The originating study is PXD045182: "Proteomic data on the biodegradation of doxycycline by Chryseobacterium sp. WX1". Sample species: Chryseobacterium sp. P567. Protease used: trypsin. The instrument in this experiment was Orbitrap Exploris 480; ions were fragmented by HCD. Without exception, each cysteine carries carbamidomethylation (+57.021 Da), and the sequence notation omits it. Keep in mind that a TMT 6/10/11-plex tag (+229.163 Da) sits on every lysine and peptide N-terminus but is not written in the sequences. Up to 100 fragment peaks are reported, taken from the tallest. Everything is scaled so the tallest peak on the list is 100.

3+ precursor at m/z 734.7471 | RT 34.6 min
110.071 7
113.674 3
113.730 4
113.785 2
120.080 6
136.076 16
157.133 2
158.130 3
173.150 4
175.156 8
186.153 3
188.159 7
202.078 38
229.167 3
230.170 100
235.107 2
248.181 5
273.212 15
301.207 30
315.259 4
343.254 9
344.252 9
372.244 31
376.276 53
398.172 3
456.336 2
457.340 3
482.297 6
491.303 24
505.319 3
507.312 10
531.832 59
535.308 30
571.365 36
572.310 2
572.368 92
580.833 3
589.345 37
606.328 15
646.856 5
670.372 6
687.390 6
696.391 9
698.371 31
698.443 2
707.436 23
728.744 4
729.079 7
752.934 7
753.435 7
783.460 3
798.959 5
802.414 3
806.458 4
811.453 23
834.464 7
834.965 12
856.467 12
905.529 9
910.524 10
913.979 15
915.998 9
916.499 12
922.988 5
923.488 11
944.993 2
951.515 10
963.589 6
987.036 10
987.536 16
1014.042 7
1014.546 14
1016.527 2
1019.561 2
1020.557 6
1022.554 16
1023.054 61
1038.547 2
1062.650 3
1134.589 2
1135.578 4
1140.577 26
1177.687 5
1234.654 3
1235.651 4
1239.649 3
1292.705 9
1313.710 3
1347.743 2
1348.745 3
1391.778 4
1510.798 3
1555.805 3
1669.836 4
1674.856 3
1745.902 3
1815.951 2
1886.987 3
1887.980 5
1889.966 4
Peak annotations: immonium Y = 136.076 | tag ion = 230.170 | internal AY = 235.107 | a1 = 273.212 | b1 = 301.207 | a2 = 344.252 | b2 = 372.244 | y1 = 376.276 | internal AYY = 398.172 | y4++ = 482.297 | y2 = 491.303 | a3 = 507.312 | y5++ = 531.832 | b3 = 535.308 | y6-NH3++ = 580.833 | y6++ = 589.345 | y3 = 606.328 | y7++ = 646.856 | a4 = 670.372 | y8-H2O++ = 687.390 | y8++ = 696.391 | b4 = 698.371 | precursor-H2O+++ = 728.744 | precursor-H2O+++ iso1 = 729.079 | y9++ = 752.934 | y9++ iso1 = 753.435 | a5 = 783.460 | b10++ = 798.959 | b5 = 811.453 | y10++ = 834.464 | y10++ iso1 = 834.965 | b11++ = 856.467 | b6 = 910.524 | b12++ = 913.979 | y11++ = 915.998 | y11++ iso1 = 916.499 | y12++ = 951.515 | y4 = 963.589 | y5 = 1062.650 | b8 = 1140.577 | y6 = 1177.687 | b9 = 1239.649 | y7 = 1292.705 | y8 = 1391.778
Plausible peptides:
1) AAYYLVDDVKDDK (0.99)
Elemental formula: C92[13C]12H163N18[15N]3O30; Calculated monoisotopic mass: 2201.2188 Da; Precursor error: +0.3 ppm; Matched intensity: 58%; Measured neutral mass: 2201.219 Da